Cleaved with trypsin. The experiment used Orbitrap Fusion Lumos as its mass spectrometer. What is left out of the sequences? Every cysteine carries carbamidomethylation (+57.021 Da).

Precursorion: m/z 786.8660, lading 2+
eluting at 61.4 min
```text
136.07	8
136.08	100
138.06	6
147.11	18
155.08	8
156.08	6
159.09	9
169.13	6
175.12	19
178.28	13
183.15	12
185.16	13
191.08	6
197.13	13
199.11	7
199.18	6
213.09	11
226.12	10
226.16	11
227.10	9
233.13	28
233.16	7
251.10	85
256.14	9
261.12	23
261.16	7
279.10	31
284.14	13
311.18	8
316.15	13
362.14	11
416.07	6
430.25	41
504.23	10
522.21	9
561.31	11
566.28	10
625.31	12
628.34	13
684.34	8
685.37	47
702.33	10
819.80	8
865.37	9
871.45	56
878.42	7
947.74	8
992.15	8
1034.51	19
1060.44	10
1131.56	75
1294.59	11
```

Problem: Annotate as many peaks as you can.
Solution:
y1 +K 147.11
y3 +PW 430.25
y5 +PT 628.34
y6 +G 685.37
y7 +W 871.45
y8 +Y 1034.51
y9 +P 1131.56
y9++ 566.28
b2 +DY 279.10
a2 251.10
GP internal 155.08
PT internal 199.11
YP-CO internal 233.13
PW-CO internal 256.14
YP internal 261.12
PW internal 284.14
PYWGPT internal 702.33
imm(Y) 136.08
imm(W) 159.09

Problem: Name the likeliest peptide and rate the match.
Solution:
#1 DYYPYWGPTPWK (prob. 0.99)

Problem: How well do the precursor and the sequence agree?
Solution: Since the calculated m/z is 786.8615, the error works out to +5.7 ppm.